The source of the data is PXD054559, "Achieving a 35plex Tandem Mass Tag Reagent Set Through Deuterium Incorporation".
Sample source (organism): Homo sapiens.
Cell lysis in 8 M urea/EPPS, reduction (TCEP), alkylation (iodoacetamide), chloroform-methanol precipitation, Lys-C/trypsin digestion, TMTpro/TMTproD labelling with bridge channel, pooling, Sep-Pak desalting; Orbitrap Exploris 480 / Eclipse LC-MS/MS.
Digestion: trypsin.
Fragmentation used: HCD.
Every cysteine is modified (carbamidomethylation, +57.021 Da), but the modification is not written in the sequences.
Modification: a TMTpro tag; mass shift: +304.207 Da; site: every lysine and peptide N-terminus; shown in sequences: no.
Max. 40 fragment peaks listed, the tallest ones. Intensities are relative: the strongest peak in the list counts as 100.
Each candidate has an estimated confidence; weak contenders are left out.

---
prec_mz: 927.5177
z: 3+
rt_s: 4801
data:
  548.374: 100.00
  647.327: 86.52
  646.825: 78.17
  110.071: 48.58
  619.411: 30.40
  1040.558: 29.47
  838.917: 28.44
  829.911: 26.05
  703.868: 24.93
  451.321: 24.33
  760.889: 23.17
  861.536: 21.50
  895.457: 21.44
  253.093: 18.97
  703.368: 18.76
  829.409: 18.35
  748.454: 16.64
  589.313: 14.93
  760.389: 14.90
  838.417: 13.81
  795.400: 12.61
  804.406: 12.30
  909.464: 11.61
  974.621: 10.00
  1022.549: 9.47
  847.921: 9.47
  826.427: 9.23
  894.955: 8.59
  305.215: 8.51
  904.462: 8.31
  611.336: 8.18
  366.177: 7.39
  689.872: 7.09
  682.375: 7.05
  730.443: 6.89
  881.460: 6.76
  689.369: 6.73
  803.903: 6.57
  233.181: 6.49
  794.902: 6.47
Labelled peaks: 451.321 y1 +K, 548.374 y2 +P, 619.411 y3 +A, 748.454 y4 +E, 861.536 y5 +L, 974.621 y6 +I, 682.375 b3 +TEF, 826.427 b5 +SG, 1040.558 b7 +TI, 589.313 b8++ +H, 646.825 b9++ +D, 703.368 b10++ +I, 760.389 b11++ +N, 803.903 b12++ +S, 730.443 y4-H2O, 909.464 b6-H2O, 1022.549 b7-H2O, 794.902 b12-H2O++, 795.400 b12-NH3++, 838.417 b13-H2O++, 894.955 b14-H2O++, 895.457 b14-NH3++, 253.093 internal HD, 366.177 internal IHD, 110.071 H immonium, 305.215 whole tag, 647.327 b9++ M+1, 703.868 b10++ M+1, 760.889 b11++ M+1, 804.406 b12++ M+1
Proposed peptides:
  TEFSGTIHDINSSLILEAPK - 99%
Mods: only the fixed ones | Molecular formula: C112[13C]14H204N26[15N]4O39 | Monoisotopic mass: 2779.5253 Da | Cleavages seen: 14 of 19 | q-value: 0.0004 | Organism: Homo sapiens | Order not fixed by the main ion series: T1-F3, S4-G5, T6-I7, S13-L14